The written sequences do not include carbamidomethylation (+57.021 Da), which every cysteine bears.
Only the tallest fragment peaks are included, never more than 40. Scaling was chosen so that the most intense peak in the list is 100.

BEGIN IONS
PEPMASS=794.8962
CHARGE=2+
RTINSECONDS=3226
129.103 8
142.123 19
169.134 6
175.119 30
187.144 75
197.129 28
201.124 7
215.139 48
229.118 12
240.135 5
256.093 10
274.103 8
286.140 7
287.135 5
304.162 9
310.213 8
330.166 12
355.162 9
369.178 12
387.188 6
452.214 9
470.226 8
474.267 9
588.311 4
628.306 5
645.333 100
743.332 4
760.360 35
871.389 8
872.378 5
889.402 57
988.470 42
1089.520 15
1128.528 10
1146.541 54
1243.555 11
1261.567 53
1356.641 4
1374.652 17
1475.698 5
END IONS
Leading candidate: ITIDGTVEDGNGIER (99%)
PTMs: none
Precursor error: +2.4 ppm
Bond coverage: 13 of 14
Protein: BNR domain protein (TDE_2709, Q73J67)
Precursor neutral mass: 1587.778 Da
Annotated peaks: {"175.119": "y1", "304.162": "y2", "474.267": "y4", "588.311": "y5", "645.333": "y6", "760.360": "y7", "889.402": "y8", "988.470": "y9", "1089.520": "y10", "1146.541": "y11", "1261.567": "y12", "1374.652": "y13", "1475.698": "y14", "215.139": "b2", "287.135": "y2-NH3", "628.306": "y6-NH3", "743.332": "y7-NH3", "871.389": "y8-H2O", "872.378": "y8-NH3", "1128.528": "y11-H2O", "1243.555": "y12-H2O", "1356.641": "y13-H2O", "197.129": "b2-H2O", "310.213": "b3-H2O", "187.144": "a2", "201.124": "internal TV", "229.118": "internal ID", "256.093": "internal DGT-H2O", "274.103": "internal DGT", "286.140": "internal IDG", "330.166": "internal TID", "387.188": "internal TIDG"}

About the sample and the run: The biological source of the sample is Treponema denticola ATCC 35405. The sample: strain: ATCC 35405. Proteolytic enzyme: trypsin. Acquired on Q Exactive with HCD.